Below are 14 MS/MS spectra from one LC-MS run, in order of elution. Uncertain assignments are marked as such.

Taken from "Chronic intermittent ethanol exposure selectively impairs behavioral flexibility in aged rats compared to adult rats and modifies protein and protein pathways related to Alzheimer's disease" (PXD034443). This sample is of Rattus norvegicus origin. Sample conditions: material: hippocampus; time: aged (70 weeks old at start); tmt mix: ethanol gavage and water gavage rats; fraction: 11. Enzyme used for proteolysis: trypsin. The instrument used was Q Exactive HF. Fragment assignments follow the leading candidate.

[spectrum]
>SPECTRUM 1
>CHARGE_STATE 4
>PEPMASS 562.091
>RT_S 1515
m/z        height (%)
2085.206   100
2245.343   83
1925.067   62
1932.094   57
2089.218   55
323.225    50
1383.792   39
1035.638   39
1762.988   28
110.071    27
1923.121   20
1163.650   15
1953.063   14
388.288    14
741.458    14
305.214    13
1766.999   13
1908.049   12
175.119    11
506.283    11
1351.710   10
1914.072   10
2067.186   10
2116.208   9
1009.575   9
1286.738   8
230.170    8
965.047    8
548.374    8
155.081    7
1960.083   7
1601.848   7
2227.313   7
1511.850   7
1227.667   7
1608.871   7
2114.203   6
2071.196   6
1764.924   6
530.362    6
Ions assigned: no ion series assigned
Peptide: no peptide assigned

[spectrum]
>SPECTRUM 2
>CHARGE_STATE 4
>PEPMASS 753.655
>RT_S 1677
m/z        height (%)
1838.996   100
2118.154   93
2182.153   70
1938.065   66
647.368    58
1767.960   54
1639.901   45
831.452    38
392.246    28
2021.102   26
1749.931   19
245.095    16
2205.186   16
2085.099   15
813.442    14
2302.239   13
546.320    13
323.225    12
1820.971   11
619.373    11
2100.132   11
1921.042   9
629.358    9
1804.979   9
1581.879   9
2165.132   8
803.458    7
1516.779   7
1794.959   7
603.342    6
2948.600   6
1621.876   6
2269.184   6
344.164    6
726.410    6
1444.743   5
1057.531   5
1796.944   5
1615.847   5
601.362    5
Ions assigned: no ion series assigned
Peptide: unidentified

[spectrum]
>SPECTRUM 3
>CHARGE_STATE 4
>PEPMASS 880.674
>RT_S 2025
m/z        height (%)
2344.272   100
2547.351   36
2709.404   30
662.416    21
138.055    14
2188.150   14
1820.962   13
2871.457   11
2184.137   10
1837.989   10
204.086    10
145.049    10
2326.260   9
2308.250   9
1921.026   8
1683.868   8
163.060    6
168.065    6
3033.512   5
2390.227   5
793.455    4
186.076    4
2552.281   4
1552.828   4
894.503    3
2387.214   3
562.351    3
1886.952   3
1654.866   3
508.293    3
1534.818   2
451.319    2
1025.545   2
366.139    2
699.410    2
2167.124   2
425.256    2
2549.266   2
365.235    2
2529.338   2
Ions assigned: no ion series assigned
Peptide: unknown

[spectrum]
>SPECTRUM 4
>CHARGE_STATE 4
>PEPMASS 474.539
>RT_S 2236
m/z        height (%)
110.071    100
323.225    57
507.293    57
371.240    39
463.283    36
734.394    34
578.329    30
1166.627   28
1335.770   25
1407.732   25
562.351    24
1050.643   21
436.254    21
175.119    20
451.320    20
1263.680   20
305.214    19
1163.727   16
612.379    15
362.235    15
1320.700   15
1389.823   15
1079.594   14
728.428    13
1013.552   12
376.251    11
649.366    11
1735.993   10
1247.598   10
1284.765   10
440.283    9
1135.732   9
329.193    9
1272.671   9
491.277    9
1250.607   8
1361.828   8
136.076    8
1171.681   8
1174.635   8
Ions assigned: no ion series assigned
Peptide: not identified

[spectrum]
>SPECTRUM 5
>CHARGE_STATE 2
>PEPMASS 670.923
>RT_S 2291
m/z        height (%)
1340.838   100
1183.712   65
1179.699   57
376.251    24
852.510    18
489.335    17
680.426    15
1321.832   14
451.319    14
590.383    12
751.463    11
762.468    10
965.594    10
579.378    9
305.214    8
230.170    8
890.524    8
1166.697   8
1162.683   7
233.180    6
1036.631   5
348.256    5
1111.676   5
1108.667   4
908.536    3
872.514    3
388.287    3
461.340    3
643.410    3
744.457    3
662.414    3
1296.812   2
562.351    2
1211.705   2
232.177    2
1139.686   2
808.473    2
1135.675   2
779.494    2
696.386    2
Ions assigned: no ion series assigned
Peptide: unidentified

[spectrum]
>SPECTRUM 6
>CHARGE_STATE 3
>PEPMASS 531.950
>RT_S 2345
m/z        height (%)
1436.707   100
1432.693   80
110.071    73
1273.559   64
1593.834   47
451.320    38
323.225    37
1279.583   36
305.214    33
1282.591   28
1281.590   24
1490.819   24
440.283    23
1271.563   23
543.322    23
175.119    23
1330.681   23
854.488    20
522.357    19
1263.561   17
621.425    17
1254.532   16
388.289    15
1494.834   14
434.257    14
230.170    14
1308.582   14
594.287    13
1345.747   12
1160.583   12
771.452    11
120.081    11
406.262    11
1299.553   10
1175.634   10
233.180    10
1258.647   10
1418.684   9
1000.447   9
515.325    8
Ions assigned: no ion series assigned
Peptide: not identified

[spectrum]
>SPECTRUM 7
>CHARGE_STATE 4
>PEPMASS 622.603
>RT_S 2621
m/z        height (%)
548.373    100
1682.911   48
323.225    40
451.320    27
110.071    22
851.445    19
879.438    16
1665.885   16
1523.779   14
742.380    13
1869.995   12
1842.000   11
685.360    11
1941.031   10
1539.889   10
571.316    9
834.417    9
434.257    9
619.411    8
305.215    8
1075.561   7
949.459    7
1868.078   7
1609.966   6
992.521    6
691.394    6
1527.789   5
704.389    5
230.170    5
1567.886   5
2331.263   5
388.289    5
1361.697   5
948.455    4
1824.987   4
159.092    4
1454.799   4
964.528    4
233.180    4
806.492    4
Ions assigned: no ion series assigned
Peptide: no peptide assigned

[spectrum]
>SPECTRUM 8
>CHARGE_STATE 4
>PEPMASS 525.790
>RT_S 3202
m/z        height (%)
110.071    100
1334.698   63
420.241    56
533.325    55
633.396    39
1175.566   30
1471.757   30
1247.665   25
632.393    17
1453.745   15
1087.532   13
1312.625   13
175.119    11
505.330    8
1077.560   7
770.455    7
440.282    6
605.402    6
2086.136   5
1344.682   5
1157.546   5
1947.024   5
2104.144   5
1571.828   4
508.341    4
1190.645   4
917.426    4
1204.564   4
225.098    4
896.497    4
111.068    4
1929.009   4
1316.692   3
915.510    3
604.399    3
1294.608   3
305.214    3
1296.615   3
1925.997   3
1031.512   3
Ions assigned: no ion series assigned
Peptide: unidentified

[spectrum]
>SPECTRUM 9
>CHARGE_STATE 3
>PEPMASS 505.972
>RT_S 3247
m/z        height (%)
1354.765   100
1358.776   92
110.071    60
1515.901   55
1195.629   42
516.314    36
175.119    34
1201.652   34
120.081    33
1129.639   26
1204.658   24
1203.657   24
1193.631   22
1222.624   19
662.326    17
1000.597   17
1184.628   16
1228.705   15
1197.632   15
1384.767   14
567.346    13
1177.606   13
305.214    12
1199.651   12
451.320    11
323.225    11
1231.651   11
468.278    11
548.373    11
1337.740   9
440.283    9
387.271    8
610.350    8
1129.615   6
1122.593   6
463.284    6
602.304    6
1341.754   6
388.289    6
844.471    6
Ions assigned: no ion series assigned
Peptide: no reliable match

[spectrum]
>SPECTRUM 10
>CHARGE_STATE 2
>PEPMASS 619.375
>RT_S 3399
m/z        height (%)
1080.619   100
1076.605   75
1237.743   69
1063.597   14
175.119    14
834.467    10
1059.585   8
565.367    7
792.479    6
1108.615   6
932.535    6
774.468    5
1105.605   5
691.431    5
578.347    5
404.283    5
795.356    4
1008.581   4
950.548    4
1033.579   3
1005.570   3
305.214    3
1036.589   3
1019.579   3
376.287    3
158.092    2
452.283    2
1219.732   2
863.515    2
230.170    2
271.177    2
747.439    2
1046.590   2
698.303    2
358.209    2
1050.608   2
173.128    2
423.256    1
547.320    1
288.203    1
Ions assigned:
175.119	y1
288.203	y2
547.320	y5
691.431	b4
792.479	b5
863.515	b6
950.548	b7
158.092	y1-17
271.177	y2-17
358.209	y3-17
774.468	b5-18
932.535	b7-18
1237.743	precursor
305.214	whole tag
Peptide: (+304.21)-TAITTASIR (fairly confident, 90%)

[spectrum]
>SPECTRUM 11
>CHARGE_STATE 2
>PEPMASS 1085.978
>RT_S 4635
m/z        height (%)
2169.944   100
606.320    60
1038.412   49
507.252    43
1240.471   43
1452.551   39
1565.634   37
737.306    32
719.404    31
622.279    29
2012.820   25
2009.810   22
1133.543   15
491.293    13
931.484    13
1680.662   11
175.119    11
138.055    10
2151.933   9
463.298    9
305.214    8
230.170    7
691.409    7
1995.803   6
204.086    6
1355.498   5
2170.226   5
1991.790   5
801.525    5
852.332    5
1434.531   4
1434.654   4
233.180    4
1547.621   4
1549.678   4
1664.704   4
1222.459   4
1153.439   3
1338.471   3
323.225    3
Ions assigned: no ion series assigned
Peptide: unknown

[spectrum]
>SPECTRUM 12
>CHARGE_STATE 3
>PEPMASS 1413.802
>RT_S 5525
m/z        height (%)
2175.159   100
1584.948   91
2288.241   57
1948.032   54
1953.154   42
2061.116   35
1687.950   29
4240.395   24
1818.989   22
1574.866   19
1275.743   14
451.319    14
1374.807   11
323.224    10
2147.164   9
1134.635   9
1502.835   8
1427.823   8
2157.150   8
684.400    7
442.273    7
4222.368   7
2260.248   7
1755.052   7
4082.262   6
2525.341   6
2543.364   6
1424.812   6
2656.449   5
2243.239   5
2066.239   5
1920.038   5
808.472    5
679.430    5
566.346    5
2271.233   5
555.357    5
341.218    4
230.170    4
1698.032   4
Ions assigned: no ion series assigned
Peptide: unidentified

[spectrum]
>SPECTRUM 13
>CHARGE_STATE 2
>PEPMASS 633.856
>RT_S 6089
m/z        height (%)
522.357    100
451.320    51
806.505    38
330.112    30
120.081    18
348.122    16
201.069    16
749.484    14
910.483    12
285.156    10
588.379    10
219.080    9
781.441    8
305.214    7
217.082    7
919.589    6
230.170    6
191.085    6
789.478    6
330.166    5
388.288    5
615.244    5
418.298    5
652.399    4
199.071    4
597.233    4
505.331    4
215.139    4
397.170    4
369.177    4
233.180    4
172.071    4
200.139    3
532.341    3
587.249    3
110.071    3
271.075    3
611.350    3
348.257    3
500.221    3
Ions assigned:
451.320	y1
522.357	y2
781.441	y4
505.331	y2-17
305.214	whole tag
Peptide: (+42.01)-LTQTQMAK(+304.21) (doubtful, 35%); else anything else (leaning, 65%)

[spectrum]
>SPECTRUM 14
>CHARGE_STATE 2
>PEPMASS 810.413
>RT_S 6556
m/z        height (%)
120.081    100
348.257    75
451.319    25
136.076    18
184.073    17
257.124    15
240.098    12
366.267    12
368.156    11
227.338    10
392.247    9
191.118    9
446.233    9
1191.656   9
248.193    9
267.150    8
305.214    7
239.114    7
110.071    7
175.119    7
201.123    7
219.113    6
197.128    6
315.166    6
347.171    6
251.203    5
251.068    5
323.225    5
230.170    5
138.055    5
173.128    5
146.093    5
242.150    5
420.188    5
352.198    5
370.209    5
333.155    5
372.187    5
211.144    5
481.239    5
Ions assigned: no ion series assigned
Peptide: unassigned